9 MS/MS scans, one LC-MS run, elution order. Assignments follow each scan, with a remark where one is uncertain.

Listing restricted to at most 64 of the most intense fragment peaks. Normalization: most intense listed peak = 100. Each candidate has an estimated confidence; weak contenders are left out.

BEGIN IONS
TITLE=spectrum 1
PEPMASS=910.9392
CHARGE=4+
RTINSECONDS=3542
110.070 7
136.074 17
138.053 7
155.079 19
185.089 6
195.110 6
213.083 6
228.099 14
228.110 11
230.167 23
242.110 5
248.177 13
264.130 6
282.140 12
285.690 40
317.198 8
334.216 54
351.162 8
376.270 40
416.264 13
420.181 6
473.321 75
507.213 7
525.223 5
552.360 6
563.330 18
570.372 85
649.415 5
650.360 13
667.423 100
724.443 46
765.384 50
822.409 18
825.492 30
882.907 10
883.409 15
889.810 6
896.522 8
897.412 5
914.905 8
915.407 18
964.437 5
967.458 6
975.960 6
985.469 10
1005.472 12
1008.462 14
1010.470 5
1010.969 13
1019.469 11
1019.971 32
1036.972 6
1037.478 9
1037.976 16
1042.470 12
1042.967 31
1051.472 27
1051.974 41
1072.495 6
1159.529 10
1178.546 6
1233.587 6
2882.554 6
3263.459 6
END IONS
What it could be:
1. [TMT6plex]-SVFSN[Deamidated]GYSSPGM[Oxidation]RPDVSSPPSSSSTATGPPPK[TMT6plex] - 0.70
2. [TMT6plex]-SVFSN[Deamidated]GYSSP[Oxidation]GMRPDVSSPPSSSSTATGPPPK[TMT6plex] - 0.25
Peak assignments for the leading candidate: 376.270 -> y1; 473.321 -> y2; 570.372 -> y3; 285.690 -> y3++; 667.423 -> y4; 334.216 -> y4++; 724.443 -> y5; 825.492 -> y6; 896.522 -> y7; 317.198 -> b1; 416.264 -> b2; 563.330 -> b3; 650.360 -> b4; 765.384 -> b5; 822.409 -> b6; 985.469 -> b7; 1072.495 -> b8; 1159.529 -> b9; 914.905 -> b15++; 964.437 -> b16++; 1051.472 -> b18++; 552.360 -> y3-H2O; 649.415 -> y4-H2O; 967.458 -> b7-H2O; 1042.470 -> b18-H2O++; 1042.967 -> b18-NH3++; 155.079 -> int. PG; 185.089 -> int. SP; 195.110 -> int. PP; 213.083 -> int. PD; 242.110 -> int. SPG; 264.130 -> int. SPP-H2O; 282.140 -> int. SPP; 136.074 -> immonium Y; 230.167 -> whole tag; 1051.974 -> b18++ iso1

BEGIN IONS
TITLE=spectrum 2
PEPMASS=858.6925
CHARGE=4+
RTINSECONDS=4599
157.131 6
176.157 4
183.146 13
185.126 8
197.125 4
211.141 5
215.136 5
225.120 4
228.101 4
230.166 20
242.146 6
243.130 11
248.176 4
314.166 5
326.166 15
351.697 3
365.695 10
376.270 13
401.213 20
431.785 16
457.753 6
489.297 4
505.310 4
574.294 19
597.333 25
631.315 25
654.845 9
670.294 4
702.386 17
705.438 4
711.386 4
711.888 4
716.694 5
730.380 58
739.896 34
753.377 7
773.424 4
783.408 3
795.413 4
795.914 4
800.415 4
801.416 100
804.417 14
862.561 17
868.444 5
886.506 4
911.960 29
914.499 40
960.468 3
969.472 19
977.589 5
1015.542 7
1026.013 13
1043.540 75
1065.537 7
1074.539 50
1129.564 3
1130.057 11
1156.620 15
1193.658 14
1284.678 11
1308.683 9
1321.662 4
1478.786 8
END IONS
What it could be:
1. [TMT6plex]-TQDGVALEIQPLN[Deamidated]SQEGLDSEDK[TMT6plex]EK[TMT6plex] - 0.90
Explained intensity: 92%
Peak assignments: 376.270 -> y1; 505.310 -> y2; 862.561 -> y3; 431.785 -> y3++; 977.589 -> y4; 489.297 -> y4++; 1193.658 -> y6; 597.333 -> y6++; 1308.683 -> y7; 654.845 -> y7++; 711.386 -> y8++; 1478.786 -> y9; 739.896 -> y9++; 804.417 -> y10++; 868.444 -> y11++; 911.960 -> y12++; 969.472 -> y13++; 1026.013 -> y14++; 1074.539 -> y15++; 716.694 -> y15+++; 574.294 -> b3; 631.315 -> b4; 730.380 -> b5; 801.416 -> b6; 914.499 -> b7; 1043.540 -> b8; 1156.620 -> b9; 1284.678 -> b10; 702.386 -> y8-H2O++; 795.413 -> y10-H2O++; 960.468 -> y13-H2O++; 1065.537 -> y15-H2O++; 1129.564 -> y16-H2O++; 1130.057 -> y16-NH3++; 783.408 -> b6-H2O; 773.424 -> a6; 886.506 -> a7; 1015.542 -> a8; 157.131 -> int. AL-CO; 183.146 -> int. PL-CO; 185.126 -> int. AL; 211.141 -> int. PL; 215.136 -> int. LE-CO; 225.120 -> int. LE-H2O; 242.146 -> int. IQ; 243.130 -> int. LE; 314.166 -> int. ALE; 326.166 -> int. PLN[Deamidated]; 670.294 -> int. PLN[Deamidated]SQE; 230.166 -> whole tag; 711.888 -> y8++ iso1; 795.914 -> y10-H2O++ iso1

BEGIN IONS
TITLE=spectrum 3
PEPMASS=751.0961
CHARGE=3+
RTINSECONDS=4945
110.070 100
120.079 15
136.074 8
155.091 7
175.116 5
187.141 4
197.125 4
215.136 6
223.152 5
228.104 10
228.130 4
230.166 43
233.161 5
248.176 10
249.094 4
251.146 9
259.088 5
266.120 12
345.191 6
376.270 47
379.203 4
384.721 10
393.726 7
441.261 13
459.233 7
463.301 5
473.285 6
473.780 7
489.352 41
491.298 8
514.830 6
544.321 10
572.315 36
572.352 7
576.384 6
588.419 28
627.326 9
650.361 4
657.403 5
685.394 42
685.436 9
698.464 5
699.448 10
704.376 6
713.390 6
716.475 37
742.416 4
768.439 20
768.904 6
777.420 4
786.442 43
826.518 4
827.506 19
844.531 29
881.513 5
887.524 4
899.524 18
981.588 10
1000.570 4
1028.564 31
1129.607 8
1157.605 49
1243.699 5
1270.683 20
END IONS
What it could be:
1. [TMT6plex]-N[Deamidated]GGLITLEELHQQVLK[TMT6plex] - 0.99
Explained intensity: 80%
Peak assignments: 376.270 -> y1; 489.352 -> y2; 588.419 -> y3; 716.475 -> y4; 844.531 -> y5; 981.588 -> y6; 491.298 -> y6++; 345.191 -> b1; 459.233 -> b3; 572.315 -> b4; 685.394 -> b5; 786.442 -> b6; 899.524 -> b7; 1028.564 -> b8; 1157.605 -> b9; 1270.683 -> b10; 704.376 -> b11++; 698.464 -> y4-H2O; 699.448 -> y4-NH3; 827.506 -> y5-NH3; 768.439 -> b6-H2O; 881.513 -> b7-H2O; 544.321 -> a4; 657.403 -> a5; 1000.570 -> a8; 1129.607 -> a9; 187.141 -> int. IT-CO; 197.125 -> int. IT-H2O; 215.136 -> int. IT; 223.152 -> int. LH-CO; 228.130 -> int. QV; 251.146 -> int. LH; 259.088 -> int. EE; 266.120 -> int. HQ; 379.203 -> int. LHQ; 110.070 -> immonium H; 230.166 -> whole tag

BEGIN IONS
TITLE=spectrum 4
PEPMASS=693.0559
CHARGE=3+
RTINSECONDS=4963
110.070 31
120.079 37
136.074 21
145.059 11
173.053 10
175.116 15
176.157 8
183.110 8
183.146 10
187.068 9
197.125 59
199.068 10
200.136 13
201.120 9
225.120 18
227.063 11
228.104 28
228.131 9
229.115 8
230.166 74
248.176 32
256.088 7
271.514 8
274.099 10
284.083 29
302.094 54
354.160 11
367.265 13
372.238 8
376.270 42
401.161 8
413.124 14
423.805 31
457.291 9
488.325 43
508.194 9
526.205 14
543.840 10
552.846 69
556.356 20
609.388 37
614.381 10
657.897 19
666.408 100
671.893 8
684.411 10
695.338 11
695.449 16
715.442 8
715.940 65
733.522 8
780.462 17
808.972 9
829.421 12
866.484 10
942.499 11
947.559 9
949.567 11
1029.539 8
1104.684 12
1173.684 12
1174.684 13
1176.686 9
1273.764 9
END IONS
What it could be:
1. [TMT6plex]-HFESLEEELK[TMT6plex]K[TMT6plex] with an M+1 precursor - 0.90
Explained intensity: 29%
Peak assignments: 376.270 -> y1; 733.522 -> y2; 367.265 -> y2++; 423.805 -> y3++; 488.325 -> y4++; 1104.684 -> y5; 552.846 -> y5++; 543.840 -> y5-H2O++; 110.070 -> immonium H; 120.079 -> immonium F; 230.166 -> whole tag

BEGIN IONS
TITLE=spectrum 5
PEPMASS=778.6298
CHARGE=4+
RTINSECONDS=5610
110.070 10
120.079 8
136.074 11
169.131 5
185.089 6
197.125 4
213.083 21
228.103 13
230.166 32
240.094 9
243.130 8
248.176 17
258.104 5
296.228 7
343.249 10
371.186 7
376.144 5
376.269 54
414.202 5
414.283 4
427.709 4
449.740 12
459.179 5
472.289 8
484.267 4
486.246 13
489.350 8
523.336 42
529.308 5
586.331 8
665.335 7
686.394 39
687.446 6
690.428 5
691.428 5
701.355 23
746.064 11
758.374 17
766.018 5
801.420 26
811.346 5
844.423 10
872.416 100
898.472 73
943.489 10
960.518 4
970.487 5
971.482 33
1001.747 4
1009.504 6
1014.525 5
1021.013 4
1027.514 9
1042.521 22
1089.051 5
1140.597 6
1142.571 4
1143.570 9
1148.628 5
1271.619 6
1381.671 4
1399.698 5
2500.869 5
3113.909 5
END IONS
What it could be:
1. [TMT6plex]-IEGGN[Deamidated]GNVATQQN[Deamidated]SLEQLEPDYFK[TMT6plex] - 0.65
2. [TMT6plex]-IEGGN[Deamidated]GNVATQQNSLEQ[Deamidated]LEPDYFK[TMT6plex] - 0.15
3. [TMT6plex]-IEGGN[Deamidated]GNVATQQNSLEQLEPDYFK[TMT6plex] with an M+1 precursor - 0.10
4. [TMT6plex]-IEGGN[Deamidated]GNVATQQ[Deamidated]NSLEQLEPDYFK[TMT6plex] - 0.05
Peak assignments for the leading candidate: 376.269 -> y1; 523.336 -> y2; 686.394 -> y3; 801.420 -> y4; 898.472 -> y5; 449.740 -> y5++; 1027.514 -> y6; 1140.597 -> y7; 343.249 -> b1; 472.289 -> b2; 529.308 -> b3; 586.331 -> b4; 701.355 -> b5; 758.374 -> b6; 872.416 -> b7; 971.482 -> b8; 1042.521 -> b9; 1143.570 -> b10; 1271.619 -> b11; 1009.504 -> y6-H2O; 1381.671 -> b12-H2O; 844.423 -> a7; 943.489 -> a8; 1014.525 -> a9; 185.089 -> int. PD-CO; 213.083 -> int. PD; 240.094 -> int. EQ-H2O; 243.130 -> int. LE; 258.104 -> int. EQ; 371.186 -> int. LEQ; 376.144 -> int. PDY; 459.179 -> int. QQN[Deamidated]S; 484.267 -> int. LEQL; 120.079 -> immonium F; 136.074 -> immonium Y; 230.166 -> whole tag

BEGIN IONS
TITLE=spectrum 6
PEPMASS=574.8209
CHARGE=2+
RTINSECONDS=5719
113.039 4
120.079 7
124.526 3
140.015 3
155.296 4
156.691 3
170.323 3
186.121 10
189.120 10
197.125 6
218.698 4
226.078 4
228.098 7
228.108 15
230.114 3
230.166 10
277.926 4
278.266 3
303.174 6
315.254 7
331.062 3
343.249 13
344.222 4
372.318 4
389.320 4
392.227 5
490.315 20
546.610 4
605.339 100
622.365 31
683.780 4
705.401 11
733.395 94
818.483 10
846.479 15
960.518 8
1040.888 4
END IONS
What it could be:
1. [TMT6plex]-LFN[Deamidated]QINVA - 0.99
Explained intensity: 68%
Peak assignments: 189.120 -> y2; 343.249 -> b1; 490.315 -> b2; 605.339 -> b3; 733.395 -> b4; 846.479 -> b5; 960.518 -> b6; 315.254 -> a1; 705.401 -> a4; 818.483 -> a5; 120.079 -> immonium F; 230.166 -> whole tag

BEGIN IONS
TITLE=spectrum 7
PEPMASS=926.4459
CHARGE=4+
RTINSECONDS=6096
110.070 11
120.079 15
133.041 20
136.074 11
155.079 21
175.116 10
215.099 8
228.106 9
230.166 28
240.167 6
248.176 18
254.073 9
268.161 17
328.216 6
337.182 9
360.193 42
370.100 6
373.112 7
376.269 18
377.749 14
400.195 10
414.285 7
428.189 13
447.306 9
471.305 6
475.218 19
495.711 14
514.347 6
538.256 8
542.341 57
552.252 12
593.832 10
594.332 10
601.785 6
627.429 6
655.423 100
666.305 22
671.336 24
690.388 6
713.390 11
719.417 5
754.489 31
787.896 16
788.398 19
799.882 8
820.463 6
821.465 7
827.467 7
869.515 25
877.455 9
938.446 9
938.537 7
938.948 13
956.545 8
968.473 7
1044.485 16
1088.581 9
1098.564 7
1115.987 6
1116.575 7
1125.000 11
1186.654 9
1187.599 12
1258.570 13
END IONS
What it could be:
1. [TMT6plex]-ALGALVDSC[Carbamidomethyl]APGLC[Carbamidomethyl]PDWDSWDASK[TMT6plex]PVN[Deamidated]NAR with an M+1 precursor - 0.90
Explained intensity: 67%
Peak assignments: 175.116 -> y1; 360.193 -> y3; 475.218 -> y4; 671.336 -> y6; 1186.654 -> y9; 593.832 -> y9++; 787.896 -> y12++; 938.446 -> y14++; 1044.485 -> y16++; 414.285 -> b2; 471.305 -> b3; 542.341 -> b4; 655.423 -> b5; 754.489 -> b6; 869.515 -> b7; 956.545 -> b8; 1116.575 -> b9; 1187.599 -> b10; 1115.987 -> y17-NH3++; 938.537 -> b8-H2O; 1098.564 -> b9-H2O; 514.347 -> a4; 627.429 -> a5; 1088.581 -> a9; 155.079 -> int. PG; 215.099 -> int. VD; 268.161 -> int. PGL; 373.112 -> int. C[Carbamidomethyl]PD; 428.189 -> int. PGLC[Carbamidomethyl]; 133.041 -> immonium C(cam); 230.166 -> whole tag; 594.332 -> y9++ iso1; 788.398 -> y12++ iso1; 938.948 -> y14++ iso1

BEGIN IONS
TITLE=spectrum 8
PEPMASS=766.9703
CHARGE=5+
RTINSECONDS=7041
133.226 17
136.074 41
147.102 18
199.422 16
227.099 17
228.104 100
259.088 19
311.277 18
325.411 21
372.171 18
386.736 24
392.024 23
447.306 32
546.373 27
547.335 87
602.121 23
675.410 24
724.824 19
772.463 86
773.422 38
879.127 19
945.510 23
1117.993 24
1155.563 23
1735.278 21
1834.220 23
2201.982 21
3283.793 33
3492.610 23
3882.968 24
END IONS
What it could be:
1. [TMT6plex]-IGFPETAEEELEEIASENSDSIYSSTPEVK[TMT6plex]A with an M+1 precursor - 0.50
2. [TMT6plex]-IGFPETAEEELEEIASEN[Deamidated]SDSIYSSTPEVK[TMT6plex]A - 0.05
Peak assignments for the leading candidate: 447.306 -> y2; 546.373 -> y3; 675.410 -> y4; 772.463 -> y5; 386.736 -> y5++; 547.335 -> b3; 773.422 -> b5; 945.510 -> b7; 1735.278 -> y30-H2O++; 372.171 -> int. EEL; 136.074 -> immonium Y

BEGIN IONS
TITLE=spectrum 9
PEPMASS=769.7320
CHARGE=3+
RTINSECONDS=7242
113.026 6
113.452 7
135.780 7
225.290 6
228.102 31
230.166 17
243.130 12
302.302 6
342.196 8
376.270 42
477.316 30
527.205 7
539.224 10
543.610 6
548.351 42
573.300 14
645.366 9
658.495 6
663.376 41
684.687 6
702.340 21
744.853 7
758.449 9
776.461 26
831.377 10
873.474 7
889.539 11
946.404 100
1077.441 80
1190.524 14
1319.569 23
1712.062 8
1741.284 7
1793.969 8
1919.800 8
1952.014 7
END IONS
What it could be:
1. [TMT6plex]-DK[Succinyl]EEDMLEVLLDATK[TMT6plex] - 0.90
Explained intensity: 79%
Peak assignments: 376.270 -> y1; 477.316 -> y2; 548.351 -> y3; 663.376 -> y4; 776.461 -> y5; 889.539 -> y6; 573.300 -> b2; 702.340 -> b3; 831.377 -> b4; 946.404 -> b5; 1077.441 -> b6; 539.224 -> b6++; 1190.524 -> b7; 1319.569 -> b8; 645.366 -> y4-H2O; 758.449 -> y5-H2O; 243.130 -> int. LE; 342.196 -> int. LEV; 230.166 -> whole tag

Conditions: The biological source of the sample is Mus musculus. Digestion enzyme: trypsin. Spectra were recorded on Orbitrap Exploris 240 using HCD fragmentation.